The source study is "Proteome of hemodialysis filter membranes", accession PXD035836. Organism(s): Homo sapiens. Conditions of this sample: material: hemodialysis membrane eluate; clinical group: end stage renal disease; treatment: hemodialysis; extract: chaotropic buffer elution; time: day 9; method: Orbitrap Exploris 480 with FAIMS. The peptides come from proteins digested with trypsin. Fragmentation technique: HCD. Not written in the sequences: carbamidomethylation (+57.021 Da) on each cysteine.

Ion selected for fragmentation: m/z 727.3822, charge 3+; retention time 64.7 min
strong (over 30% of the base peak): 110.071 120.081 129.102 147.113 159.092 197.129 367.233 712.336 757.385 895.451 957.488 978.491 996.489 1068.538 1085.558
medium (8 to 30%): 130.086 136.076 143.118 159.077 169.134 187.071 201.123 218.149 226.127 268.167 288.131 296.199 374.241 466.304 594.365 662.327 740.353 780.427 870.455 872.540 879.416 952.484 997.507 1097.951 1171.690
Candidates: {"VPVAVQGEDTVQSLT[Dehydrated]QGDGVAK": "60%", "VPVAVQGEDTVQSLTQGD[Dehydrated]GVAK": "25%"}
Protein match: Complement C3 (C3, P01024)
Organism: Homo sapiens
Fragment ions (first sequence): y1-H2O+ (129.102) | y1-NH3+ (130.086) | y1+ (147.113) | int(GE-CO) (159.077) | a2+ (169.134) | int(GE) (187.071) | b2+ (197.129) | y2-NH3+ (201.123) | y2+ (218.149) | int(PVA) (268.167) | b3+ (296.199) | b4+ (367.233) | y4+ (374.241) | b5+ (466.304) | b6+ (594.365) | y8-NH3+ (740.353) | y8+ (757.385) | b8+ (780.427) | y9+ (870.455) | b9+ (895.451) | y10+ (957.488) | b10-H2O+ (978.491) | b10+ (996.489) | y11-NH3+ (1068.538) | y11+ (1085.558)